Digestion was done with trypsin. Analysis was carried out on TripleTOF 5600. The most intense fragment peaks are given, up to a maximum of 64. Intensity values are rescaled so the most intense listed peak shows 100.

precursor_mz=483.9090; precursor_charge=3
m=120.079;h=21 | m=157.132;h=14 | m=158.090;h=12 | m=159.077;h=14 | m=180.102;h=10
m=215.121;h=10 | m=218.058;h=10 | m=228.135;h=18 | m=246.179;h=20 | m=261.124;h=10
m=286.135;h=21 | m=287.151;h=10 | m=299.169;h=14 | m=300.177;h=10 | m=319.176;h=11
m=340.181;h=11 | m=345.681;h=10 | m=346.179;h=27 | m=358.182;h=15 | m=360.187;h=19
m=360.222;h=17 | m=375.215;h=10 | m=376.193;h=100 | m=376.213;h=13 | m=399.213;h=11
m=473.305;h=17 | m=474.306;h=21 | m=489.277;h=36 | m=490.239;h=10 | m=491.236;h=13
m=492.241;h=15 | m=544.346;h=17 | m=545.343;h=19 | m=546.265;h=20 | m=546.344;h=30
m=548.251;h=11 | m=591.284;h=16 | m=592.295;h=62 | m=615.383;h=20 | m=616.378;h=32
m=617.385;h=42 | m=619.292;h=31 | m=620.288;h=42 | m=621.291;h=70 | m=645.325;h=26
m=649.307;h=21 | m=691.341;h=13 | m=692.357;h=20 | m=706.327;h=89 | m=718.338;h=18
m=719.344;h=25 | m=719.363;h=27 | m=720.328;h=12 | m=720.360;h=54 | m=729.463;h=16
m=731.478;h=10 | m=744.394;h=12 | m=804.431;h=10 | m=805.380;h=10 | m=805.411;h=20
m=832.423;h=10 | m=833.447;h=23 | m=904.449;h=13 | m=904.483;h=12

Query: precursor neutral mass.
That works out to 1448.705 Da: (m/z − 1.00728) × 3.

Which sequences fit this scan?
DAVLM[+15.9949]VVGC[+57.0215]LGSGR, 0.99

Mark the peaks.
| m/z | ion |
|---|---|
| 319.176 | y3 +SGR |
| 376.193 | y4 +G |
| 489.277 | y5 +L |
| 649.307 | y6 +C[+57.0215] |
| 706.327 | y7 +G |
| 805.411 | y8 +V |
| 904.483 | y9 +V |
| 286.135 | b3 +DAV |
| 399.213 | b4 +L |
| 546.265 | b5 +M[+15.9949] |
| 645.325 | b6 +V |
| 744.394 | b7 +V |
| 158.090 | y1-NH3 |
| 215.121 | y2-NH3 |
| 358.182 | y4-H2O |
| 159.077 | a2 |
| 346.179 | internal-M[+15.9949]VV |
Further peaks fit a co-eluting peptide: AFRDEVLAAINVK (3+), giving y2 246.179, y3 360.222, b3 375.215, y4 473.305, b4 490.239, y5 544.346, y6 615.383